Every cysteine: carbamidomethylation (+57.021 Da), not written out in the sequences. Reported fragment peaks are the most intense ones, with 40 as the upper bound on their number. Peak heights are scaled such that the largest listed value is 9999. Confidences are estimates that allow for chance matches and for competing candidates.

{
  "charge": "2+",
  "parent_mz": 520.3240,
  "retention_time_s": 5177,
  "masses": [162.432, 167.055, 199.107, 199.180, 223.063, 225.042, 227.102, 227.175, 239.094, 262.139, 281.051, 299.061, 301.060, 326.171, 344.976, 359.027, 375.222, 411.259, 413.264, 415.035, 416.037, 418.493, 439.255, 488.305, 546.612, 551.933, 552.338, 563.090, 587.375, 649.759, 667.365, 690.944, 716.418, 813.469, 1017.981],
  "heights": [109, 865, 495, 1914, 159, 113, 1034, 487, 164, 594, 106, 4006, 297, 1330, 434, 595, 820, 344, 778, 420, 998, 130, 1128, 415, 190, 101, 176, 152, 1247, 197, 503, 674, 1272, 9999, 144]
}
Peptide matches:
* LLPEVIIDK (confidence 99%)
Mass error: +0.9 ppm
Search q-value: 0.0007
Protein match: Sodium channel protein (LOC113065497, A0A6P6M7J3)
Protein positions: 630-638
Observed mass: 1038.633 Da
Order not shown by the fragments: D8-K9
Annotated peaks: y2 = 262.14, y3 = 375.22, y4 = 488.31, y5 = 587.38, y6 = 716.42, y7 = 813.47, b2 = 227.18, b5 = 552.34, a2 = 199.18, internal PE-CO = 199.11, internal PE = 227.10, internal PEV = 326.17, internal LPEV = 439.26, internal PEVIID = 667.37

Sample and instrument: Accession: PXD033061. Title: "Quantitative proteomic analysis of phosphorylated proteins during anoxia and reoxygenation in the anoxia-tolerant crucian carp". Species of origin: Carassius carassius. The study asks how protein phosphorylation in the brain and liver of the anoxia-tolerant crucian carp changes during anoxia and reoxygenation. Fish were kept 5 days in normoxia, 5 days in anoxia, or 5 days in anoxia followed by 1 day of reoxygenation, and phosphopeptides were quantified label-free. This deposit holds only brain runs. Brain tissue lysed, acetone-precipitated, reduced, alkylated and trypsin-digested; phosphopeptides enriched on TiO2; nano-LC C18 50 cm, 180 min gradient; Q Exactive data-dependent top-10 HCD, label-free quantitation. Conditions of this sample: material: brain; extract: phosphopeptides (TiO2 enrichment). Protease for the digest: trypsin. The spectra were recorded on Q Exactive.